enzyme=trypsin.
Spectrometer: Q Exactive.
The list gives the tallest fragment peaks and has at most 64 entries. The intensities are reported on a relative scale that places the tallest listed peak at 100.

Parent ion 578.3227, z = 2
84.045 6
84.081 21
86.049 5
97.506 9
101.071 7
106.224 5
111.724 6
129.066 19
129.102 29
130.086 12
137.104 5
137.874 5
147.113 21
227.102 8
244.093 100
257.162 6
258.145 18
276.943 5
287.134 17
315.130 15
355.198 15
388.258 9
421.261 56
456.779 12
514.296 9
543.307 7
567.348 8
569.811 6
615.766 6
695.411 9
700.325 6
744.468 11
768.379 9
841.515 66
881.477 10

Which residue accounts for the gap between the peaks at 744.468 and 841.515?
Gap of 97.047 observed, consistent with residue mass 97.053 for proline (P).

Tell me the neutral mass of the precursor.
By the relation M = (m/z − 1.00728) × 2, M is 1154.631 Da.

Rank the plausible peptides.
1) AGDAPEKVLQK: 0.99

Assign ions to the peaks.
244.09 = b3, 841.52 = y7, 421.26 = y7^2+, 129.10 = y1-H2O, 147.11 = y1, 84.08 = imm(K-NH3), 129.07 = b2, 258.15 = y2-NH3, 287.13 = a4, 315.13 = b4, 355.20 = int. PEK, 456.78 = y8^2+, 130.09 = y1-NH3, 744.47 = y6, 881.48 = b9, 388.26 = y3, 695.41 = int. PEKVLQ, 514.30 = y9^2+, 567.35 = int. PEKVL, 227.10 = int. PE, 101.07 = a2, 569.81 = p-NH3^2+, 84.05 = imm(E-H2O), 257.16 = y2-H2O